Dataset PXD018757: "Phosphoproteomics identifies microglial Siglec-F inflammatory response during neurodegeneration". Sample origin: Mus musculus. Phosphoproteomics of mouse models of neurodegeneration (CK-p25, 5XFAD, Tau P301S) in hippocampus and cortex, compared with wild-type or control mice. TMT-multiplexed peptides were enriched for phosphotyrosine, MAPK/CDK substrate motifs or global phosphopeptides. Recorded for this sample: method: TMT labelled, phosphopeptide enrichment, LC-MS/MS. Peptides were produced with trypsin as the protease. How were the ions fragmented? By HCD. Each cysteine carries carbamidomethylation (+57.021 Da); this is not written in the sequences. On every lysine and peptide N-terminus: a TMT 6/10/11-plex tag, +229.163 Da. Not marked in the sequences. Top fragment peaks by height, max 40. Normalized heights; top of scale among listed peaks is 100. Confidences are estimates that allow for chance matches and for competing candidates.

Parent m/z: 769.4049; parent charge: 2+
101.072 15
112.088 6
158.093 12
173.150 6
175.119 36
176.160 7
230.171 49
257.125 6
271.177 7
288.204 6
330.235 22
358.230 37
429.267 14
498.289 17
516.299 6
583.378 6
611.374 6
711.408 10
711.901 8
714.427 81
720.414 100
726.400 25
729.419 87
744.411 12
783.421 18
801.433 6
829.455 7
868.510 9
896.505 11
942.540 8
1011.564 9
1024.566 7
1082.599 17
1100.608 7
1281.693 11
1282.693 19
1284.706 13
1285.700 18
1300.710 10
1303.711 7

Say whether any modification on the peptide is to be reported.
Yes, as follows: phosphorylation on S3.

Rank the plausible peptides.
QAS[Phospho]LDGLQQLR
Reliability: 0.99

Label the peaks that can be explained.
175.119 (y1) | 288.204 (y2) | 714.427 (y6) | 829.455 (y7) | 942.540 (y8) | 358.230 (b1) | 429.267 (b2) | 158.093 (y1-NH3) | 271.177 (y2-NH3) | 1011.564 (y9-H3PO4) | 1082.599 (y10-H3PO4) | 498.289 (b3-H3PO4) | 611.374 (b4-H3PO4) | 726.400 (b5-H3PO4) | 783.421 (b6-H3PO4) | 896.505 (b7-H3PO4) | 1024.566 (b8-H3PO4) | 330.235 (a1) | 720.414 (p-H3PO4++) | 257.125 (internal QQ) | 101.072 (immonium Q) | 112.088 (immonium R-NH3) | 230.171 (intact tag)

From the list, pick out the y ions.
y1, y2, y6, y7 and y8.

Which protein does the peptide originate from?
TBC1 domain family member 25 (Tbc1d25, A1A5B6), residues 558 to 568.

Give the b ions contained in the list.
b1 and b2.

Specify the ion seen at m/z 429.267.
The ion observed at m/z 429.267 is b2. It represents the first 2 residues (QA), charge 1+.